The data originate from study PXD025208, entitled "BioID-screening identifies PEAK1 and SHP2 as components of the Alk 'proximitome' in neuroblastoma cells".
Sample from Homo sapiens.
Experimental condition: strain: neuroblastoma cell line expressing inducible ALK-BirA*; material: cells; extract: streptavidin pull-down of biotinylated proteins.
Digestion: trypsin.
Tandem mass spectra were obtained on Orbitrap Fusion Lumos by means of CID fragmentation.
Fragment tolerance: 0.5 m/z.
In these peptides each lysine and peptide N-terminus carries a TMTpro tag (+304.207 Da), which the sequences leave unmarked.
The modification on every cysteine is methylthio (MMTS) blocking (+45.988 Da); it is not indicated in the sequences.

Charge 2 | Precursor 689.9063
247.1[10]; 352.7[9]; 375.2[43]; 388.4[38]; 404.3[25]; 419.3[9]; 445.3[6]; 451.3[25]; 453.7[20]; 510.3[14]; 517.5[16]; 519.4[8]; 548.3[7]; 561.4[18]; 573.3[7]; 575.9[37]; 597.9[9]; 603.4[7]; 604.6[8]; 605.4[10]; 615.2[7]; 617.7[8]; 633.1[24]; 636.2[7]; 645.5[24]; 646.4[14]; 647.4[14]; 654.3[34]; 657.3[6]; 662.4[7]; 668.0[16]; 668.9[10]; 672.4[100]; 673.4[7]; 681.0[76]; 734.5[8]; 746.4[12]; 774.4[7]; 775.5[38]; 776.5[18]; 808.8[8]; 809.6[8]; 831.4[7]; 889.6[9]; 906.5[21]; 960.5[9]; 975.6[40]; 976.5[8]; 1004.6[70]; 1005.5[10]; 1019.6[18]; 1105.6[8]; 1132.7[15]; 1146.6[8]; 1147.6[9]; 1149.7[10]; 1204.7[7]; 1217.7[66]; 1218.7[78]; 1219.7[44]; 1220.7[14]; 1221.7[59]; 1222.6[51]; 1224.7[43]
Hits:
#1 VLQMLDTVR 0.99
Molecular formula: C54[13C]7H108N14[15N]2O17S
Theoretical neutral mass: 1377.7975 Da
Error: +0.4 ppm
Share of listed intensity explained: 26%
Backbone bonds with an ion: 8 of 8
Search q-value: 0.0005
Taxon: Homo sapiens
Observed mass: 1377.798 Da
Interpreted peaks: 375.2 (y3), 404.3 (b1), 517.5 (b2), 603.4 (y5), 645.5 (b3), 681.0 (precursor-H2O(2+)), 734.5 (y6), 889.6 (b5), 975.6 (y8), 976.5 (y8 isotope), 1004.6 (b6), 1005.5 (b6 isotope), 1105.6 (b7), 1204.7 (b8)